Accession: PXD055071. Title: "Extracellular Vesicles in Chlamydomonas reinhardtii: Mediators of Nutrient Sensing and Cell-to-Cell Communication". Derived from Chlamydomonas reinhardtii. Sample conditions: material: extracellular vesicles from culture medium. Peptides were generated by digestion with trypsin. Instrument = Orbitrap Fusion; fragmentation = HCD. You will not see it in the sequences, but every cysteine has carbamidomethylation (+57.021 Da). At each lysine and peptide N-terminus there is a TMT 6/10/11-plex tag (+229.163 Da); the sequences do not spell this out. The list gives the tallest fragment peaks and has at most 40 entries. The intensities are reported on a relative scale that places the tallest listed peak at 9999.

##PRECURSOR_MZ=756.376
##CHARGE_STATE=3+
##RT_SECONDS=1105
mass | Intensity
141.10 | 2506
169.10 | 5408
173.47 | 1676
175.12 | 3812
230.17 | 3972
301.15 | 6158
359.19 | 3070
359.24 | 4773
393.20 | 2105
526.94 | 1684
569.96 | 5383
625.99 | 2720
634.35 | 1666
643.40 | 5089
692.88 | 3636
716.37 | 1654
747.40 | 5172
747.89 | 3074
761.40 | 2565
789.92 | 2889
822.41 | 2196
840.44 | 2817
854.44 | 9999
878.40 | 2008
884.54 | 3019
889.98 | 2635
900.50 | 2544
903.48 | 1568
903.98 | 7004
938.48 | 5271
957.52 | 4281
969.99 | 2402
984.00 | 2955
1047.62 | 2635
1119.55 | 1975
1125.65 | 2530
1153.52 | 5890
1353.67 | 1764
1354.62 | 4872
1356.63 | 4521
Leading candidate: TLQAIQYHAEHGEVCPAN, probability 0.99
Chemical formula: C95[13C]4H152N27[15N]O31S
Calculated mass: 2266.1004 Da
Matched intensity: 35%
Bonds covered: 9 of 17
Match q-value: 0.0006
Species: Chlamydomonas reinhardtii
Fragment ions: 230.17 [tag ion], 301.15 [y3], 643.40 [b4], 692.88 [b10(2+)], 761.40 [b11(2+)], 789.92 [b12(2+)], 854.44 [b13(2+)], 884.54 [b6], 903.98 [b14(2+)], 984.00 [b15(2+)], 1047.62 [b7]